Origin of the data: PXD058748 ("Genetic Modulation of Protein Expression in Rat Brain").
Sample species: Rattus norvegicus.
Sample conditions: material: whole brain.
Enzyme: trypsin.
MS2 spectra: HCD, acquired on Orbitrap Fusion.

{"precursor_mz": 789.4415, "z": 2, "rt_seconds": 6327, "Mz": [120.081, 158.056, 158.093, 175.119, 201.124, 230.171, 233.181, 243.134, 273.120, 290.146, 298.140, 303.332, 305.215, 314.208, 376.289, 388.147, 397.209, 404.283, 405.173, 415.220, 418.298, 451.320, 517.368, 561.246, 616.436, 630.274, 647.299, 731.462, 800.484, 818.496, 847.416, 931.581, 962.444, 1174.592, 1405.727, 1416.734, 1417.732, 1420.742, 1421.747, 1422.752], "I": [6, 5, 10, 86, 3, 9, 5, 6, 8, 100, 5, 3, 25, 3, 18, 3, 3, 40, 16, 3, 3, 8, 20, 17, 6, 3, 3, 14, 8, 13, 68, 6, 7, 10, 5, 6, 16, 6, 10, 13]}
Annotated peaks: 175.12 is y1; 290.15 is y2; 405.17 is y3; 647.30 is y5; 847.42 is y7; 962.44 is y8; 1174.59 is y10; 404.28 is b1; 517.37 is b2; 616.44 is b3; 731.46 is b4; 818.50 is b5; 931.58 is b6; 158.09 is y1-NH3; 273.12 is y2-NH3; 388.15 is y3-NH3; 630.27 is y5-NH3; 800.48 is b5-H2O; 376.29 is a1; 201.12 is internal SL; 243.13 is internal LE; 314.21 is internal SLL; 415.22 is internal LVDS; 305.22 is whole tag
Sequences that fit:
#1 (+304.21)-VLVDSLLEDDR - 0.99
Mods: a TMTpro tag on the N-terminus
Formula: C62[13C]7H117N15[15N]2O24
Monoisotopic mass: 1576.8633 Da
Precursor mass error: +3.3 ppm
Share of listed intensity explained: 80%
Bond coverage: 9 of 10
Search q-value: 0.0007
Organism: Rattus norvegicus
Precursor neutral mass: 1576.868 Da